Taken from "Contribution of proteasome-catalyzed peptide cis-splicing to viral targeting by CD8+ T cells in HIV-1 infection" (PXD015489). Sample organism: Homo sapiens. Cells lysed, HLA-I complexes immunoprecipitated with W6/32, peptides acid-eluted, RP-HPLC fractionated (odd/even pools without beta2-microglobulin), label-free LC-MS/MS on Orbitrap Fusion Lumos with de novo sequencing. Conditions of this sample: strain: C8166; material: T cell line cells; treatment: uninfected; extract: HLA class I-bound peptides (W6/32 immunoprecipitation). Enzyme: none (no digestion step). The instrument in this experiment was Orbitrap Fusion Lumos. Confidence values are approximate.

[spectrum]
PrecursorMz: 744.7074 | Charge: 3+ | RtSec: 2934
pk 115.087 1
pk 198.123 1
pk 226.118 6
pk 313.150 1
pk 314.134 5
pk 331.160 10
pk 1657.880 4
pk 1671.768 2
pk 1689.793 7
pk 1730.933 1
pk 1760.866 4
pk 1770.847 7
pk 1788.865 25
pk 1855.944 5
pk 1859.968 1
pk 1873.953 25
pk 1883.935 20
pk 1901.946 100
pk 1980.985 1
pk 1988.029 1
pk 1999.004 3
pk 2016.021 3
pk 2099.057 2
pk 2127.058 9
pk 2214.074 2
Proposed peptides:
- EDQEHTYRVVRFEVIPQS	0.90
Modified residues: none; Matched intensity: 93%; Bond coverage: 8 of 17; From protein: Transmembrane 9 superfamily member 4 (TM9SF4, Q92544); Residues: 196-213; Protein's organism: Homo sapiens; Order not fixed by the main ion series: E1-D2, H5-E13
Ions assigned: int PQ-CO (198.123); int PQ (226.118); y3-H2O (313.150); y3-NH3 (314.134); y3 (331.160); b13 (1689.793); y14 (1730.933); a14 (1760.866); b14-H2O (1770.847); b14 (1788.865); y15 (1859.968); a15 (1873.953); b15-H2O (1883.935); b15 (1901.946); b16-H2O (1980.985); y16 (1988.029); b16 (1999.004); a17 (2099.057); b17 (2127.058)